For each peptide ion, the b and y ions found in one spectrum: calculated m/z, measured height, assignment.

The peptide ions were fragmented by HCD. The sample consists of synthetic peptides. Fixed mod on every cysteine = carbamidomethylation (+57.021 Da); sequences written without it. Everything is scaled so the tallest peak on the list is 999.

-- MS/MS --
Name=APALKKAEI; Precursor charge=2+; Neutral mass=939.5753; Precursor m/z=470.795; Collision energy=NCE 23
No.,MZ,rel_int,ion
1,869.5455,30,y8
2,809.4880,40,b8
3,772.4927,260,y7
4,701.4556,100,y6
5,680.4454,40,b7
6,609.4083,30,b6
7,588.3715,120,y5
8,481.3133,20,b5
9,460.2766,50,y4
10,435.2764,999,y8²⁺
11,405.2476,240,b8²⁺
12,386.7500,170,y7²⁺
13,353.2183,60,b4
14,240.1343,80,b3
15,169.0972,140,b2
16,132.1019,30,y1

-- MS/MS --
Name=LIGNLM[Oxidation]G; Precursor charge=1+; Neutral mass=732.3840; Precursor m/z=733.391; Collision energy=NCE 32
No.,MZ,rel_int,ion
1,658.3593,90,b6
2,620.3073,110,y6
3,511.3239,370,b5
4,507.2232,210,y5
5,450.2017,90,y4
6,398.2398,809,b4
7,336.1588,759,y3
8,284.1969,150,b3
9,227.1754,460,b2
10,223.0747,999,y2

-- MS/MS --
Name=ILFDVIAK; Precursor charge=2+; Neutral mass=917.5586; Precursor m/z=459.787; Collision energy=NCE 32
No.,MZ,rel_int,ion
1,805.4818,370,y7
2,692.3978,999,y6
3,588.3392,30,b5
4,545.3293,180,y5
5,489.2708,20,b4
6,430.3024,220,y4
7,331.2340,240,y3
8,227.1754,240,b2
9,218.1499,310,y2
10,147.1128,100,y1

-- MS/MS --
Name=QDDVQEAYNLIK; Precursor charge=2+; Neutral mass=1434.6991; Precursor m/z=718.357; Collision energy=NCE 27
No.,MZ,rel_int,ion
1,1307.6478,110,y11
2,1289.6008,20,b11
3,1192.6208,280,y10
4,1176.5167,30,b10
5,1077.5939,180,y9
6,1063.4327,40,b9
7,978.5255,989,y8
8,949.3898,20,b8
9,850.4669,999,y7
10,786.3264,50,b7
11,721.4243,779,y6
12,715.2893,50,b6
13,650.3872,460,y5
14,586.2467,90,b5
15,539.3006,40,y9²⁺
16,489.7664,90,y8²⁺
17,487.3239,320,y4
18,458.1881,340,b4
19,373.2809,140,y3
20,359.1198,529,b3
21,260.1969,300,y2
22,244.0928,300,b2
23,147.1128,360,y1

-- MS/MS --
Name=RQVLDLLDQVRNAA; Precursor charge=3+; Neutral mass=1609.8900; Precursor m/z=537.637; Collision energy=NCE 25
No.,MZ,rel_int,ion
1,1081.6000,50,b9
2,953.5414,70,b8
3,886.4741,90,y8
4,838.5145,190,b7
5,773.3900,679,y7
6,761.4285,260,b13²⁺
7,725.9099,350,b12²⁺
8,725.4304,999,b6
9,668.8884,130,b11²⁺
10,658.3631,230,y6
11,612.3464,509,b5
12,590.8379,30,b10²⁺
13,541.3036,30,b9²⁺
14,530.3045,270,y5
15,500.2827,20,y9²⁺
16,497.3195,70,b4
17,477.2744,70,b8²⁺
18,443.7407,60,y8²⁺
19,431.2361,290,y4
20,419.7609,130,b7²⁺
21,387.1987,70,y7²⁺
22,384.2354,80,b3
23,363.2189,130,b6²⁺
24,329.6852,30,y6²⁺
25,306.6768,50,b5²⁺
26,285.1670,20,b2
27,275.1350,10,y3
28,249.1634,20,b4²⁺
29,161.0921,30,y2

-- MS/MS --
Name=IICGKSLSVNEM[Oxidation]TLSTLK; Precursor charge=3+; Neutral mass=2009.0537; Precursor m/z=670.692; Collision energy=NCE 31
No.,MZ,rel_int,ion
1,1438.7457,123,y13
2,1238.6296,184,y11
3,1151.5977,123,y10
4,1052.5293,476,y9
5,958.5390,123,b9
6,948.9921,230,y17²⁺
7,938.4863,369,y8
8,892.4501,999,y16²⁺
9,875.9393,553,b16²⁺
10,859.4706,292,b8
11,812.4348,261,y15²⁺
12,809.4437,415,y7
13,783.9240,46,y14²⁺
14,772.4386,123,b7
15,662.4083,661,y6
16,659.3545,184,b6
17,572.3225,77,b5
18,561.3607,338,y5
19,526.7682,46,y9²⁺
20,448.2766,599,y4
21,387.2061,184,b3
22,361.2445,200,y3
23,260.1969,261,y2
24,227.1754,830,b2
25,147.1128,446,y1

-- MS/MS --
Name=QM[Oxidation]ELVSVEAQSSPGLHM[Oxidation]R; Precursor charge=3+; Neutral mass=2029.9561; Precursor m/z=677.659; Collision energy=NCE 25
No.,MZ,rel_int,ion
1,1028.4941,57,y9
2,1003.4765,57,b9
3,932.4393,57,b8
4,900.4356,285,y8
5,878.4384,228,y16²⁺
6,813.9171,171,y15²⁺
7,813.4036,114,y7
8,757.3750,485,y14²⁺
9,726.3716,371,y6
10,707.8408,999,y13²⁺
11,664.3248,57,y12²⁺
12,617.2963,57,b5
13,614.7906,143,y11²⁺
14,550.2693,86,y10²⁺
15,459.2133,29,y3
16,407.2054,57,y7²⁺
17,363.6894,143,y6²⁺
18,322.1544,57,y2
19,276.1013,29,b2
20,175.1190,57,y1

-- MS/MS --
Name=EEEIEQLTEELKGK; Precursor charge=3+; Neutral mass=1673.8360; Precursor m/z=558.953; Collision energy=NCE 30
No.,MZ,rel_int,ion
1,1174.6313,70,y10
2,1045.5887,110,y9
3,972.4520,10,b8
4,917.5302,390,y8
5,871.4044,20,b7
6,804.4462,759,y7
7,773.4039,60,y13²⁺
8,758.3203,60,b6
9,708.8827,450,y12²⁺
10,703.3985,330,y6
11,644.3614,649,y11²⁺
12,630.2617,40,b5
13,587.8193,999,y10²⁺
14,574.3559,170,y5
15,523.2980,300,y9²⁺
16,501.2191,40,b4
17,459.2687,200,y8²⁺
18,445.3133,150,y4
19,402.7267,240,y7²⁺
20,388.1351,60,b3
21,352.2029,20,y6²⁺
22,332.2292,160,y3
23,259.0925,150,b2
24,147.1128,160,y1

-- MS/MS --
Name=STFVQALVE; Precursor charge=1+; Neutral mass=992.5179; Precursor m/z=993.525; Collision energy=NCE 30
No.,MZ,rel_int,ion
1,846.4720,81,b8
2,747.4036,354,b7
3,658.3770,64,y6
4,634.3195,999,b6
5,563.2824,226,b5
6,435.2238,790,b4
7,431.2500,81,y4
8,360.2129,32,y3
9,336.1554,935,b3
10,189.0870,64,b2
11,148.0604,48,y1

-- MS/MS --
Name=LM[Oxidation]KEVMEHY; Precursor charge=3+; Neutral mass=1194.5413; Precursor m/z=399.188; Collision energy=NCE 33
No.,MZ,rel_int,ion
1,935.4291,40,y7
2,807.3342,340,y6
3,678.2916,300,y5
4,579.2231,549,y4
5,541.7359,190,y8²⁺
6,518.2643,170,b4
7,468.2182,110,y7²⁺
8,448.1827,320,y3
9,389.2217,30,b3
10,319.1401,999,y2
11,290.1152,20,y4²⁺
12,261.1267,120,b2
13,259.6358,30,b4²⁺
14,195.1145,70,b3²⁺
15,182.0812,190,y1

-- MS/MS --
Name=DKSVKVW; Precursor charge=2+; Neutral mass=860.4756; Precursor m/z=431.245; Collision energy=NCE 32
No.,MZ,rel_int,ion
1,657.3930,257,b6
2,618.3610,696,y5
3,558.3246,151,b5
4,531.3289,197,y4
5,432.2605,484,y3
6,430.2296,257,b4
7,373.7316,257,y6²⁺
8,331.1612,212,b3
9,329.2001,91,b6²⁺
10,304.1656,348,y2
11,244.1292,424,b2
12,205.0972,999,y1

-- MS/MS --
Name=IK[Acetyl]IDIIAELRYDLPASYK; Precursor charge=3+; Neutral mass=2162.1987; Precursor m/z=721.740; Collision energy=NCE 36
No.,MZ,rel_int,ion
1,1538.8213,90,y13
2,1425.7373,290,y12
3,1225.6576,90,y10
4,940.5118,370,y16²⁺
5,883.9698,430,y15²⁺
6,826.4564,100,y14²⁺
7,769.9143,110,y13²⁺
8,713.3723,120,y12²⁺
9,678.3821,200,y6
10,613.3324,100,y10²⁺
11,565.2980,519,y5
12,512.3079,100,b4
13,468.2453,60,y4
14,397.2082,320,y3
15,310.1761,509,y2
16,284.1969,999,b2
17,147.1128,500,y1

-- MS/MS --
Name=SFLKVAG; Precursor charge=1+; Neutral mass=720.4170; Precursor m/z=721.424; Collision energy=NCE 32
No.,MZ,rel_int,ion
1,646.3923,320,b6
2,575.3552,999,b5
3,487.3239,100,y5
4,476.2867,220,b4
5,374.2398,300,y4
6,348.1918,420,b3
7,235.1077,739,b2